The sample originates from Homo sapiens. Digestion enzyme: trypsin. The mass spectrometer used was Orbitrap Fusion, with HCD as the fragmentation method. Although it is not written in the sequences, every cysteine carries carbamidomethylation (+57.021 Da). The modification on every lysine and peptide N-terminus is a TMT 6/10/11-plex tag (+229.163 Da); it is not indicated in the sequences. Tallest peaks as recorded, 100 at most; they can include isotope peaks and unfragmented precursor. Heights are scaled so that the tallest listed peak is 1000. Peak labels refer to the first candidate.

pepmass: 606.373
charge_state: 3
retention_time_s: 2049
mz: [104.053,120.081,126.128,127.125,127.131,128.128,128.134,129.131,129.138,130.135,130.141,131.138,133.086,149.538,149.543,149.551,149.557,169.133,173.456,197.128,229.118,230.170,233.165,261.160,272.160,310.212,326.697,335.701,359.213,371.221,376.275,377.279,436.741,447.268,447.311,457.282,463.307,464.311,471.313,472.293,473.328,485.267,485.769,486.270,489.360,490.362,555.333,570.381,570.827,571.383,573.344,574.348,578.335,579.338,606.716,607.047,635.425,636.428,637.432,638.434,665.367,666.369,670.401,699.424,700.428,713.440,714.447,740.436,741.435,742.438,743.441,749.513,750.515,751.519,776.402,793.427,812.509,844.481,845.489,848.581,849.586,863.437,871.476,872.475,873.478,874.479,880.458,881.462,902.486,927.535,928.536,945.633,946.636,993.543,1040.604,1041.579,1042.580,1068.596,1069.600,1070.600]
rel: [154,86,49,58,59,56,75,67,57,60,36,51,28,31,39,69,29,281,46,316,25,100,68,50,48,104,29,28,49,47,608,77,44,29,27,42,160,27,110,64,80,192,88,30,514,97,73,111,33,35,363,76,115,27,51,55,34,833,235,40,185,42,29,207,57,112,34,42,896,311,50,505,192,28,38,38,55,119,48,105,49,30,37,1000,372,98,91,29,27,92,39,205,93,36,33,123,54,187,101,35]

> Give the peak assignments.
ion	m/z
b6	872.475
b5	741.435
y3	636.428
y1	376.275
y2	489.360
y4	749.513
b6 M+1	873.478
b3	573.344
internal PV	197.128
b5 M+1	742.438
internal PV-CO	169.133
y3 M+1	637.432
y6	945.633
y4 M+1	750.515
b8	1068.596
M immonium	104.053
a6	844.481
a5	713.440
y5	848.581
internal PVI	310.212
b8 M+1	1069.600
intact tag	230.170
b6 M+2	874.479
y2 M+1	490.362
y6 M+1	946.636
F immonium	120.081
y1 M+1	377.279
b3 M+1	574.348
reporter ion	128.134
b3-H2O	555.333
internal IF-CO	233.165
reporter ion	129.131
b2	472.293
reporter ion	130.135
reporter ion	127.131
reporter ion	127.125
reporter ion	129.138
reporter ion	128.128
reporter ion	131.138
b5 M+2	743.441
internal IF	261.160
reporter ion	126.128
y5 M+1	849.586
b1	359.213
a6 M+1	845.489
internal PVIF	457.282
y3 M+2	638.434
reporter ion	130.141
b8 M+2	1070.600
a5 M+1	714.447
a8	1040.604
b4	670.401
y4 M+2	751.519

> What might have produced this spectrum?
ELTPAMPVIFIK (99%)

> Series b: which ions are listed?
b1, b2, b3, b4, b5, b6 and b8.

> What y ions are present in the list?
y1, y2, y3, y4, y5 and y6.

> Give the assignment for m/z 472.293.
Assignment for m/z 472.293: b2, i.e. the first 2 residues (EL), charge 1+.

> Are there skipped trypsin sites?
None were missed.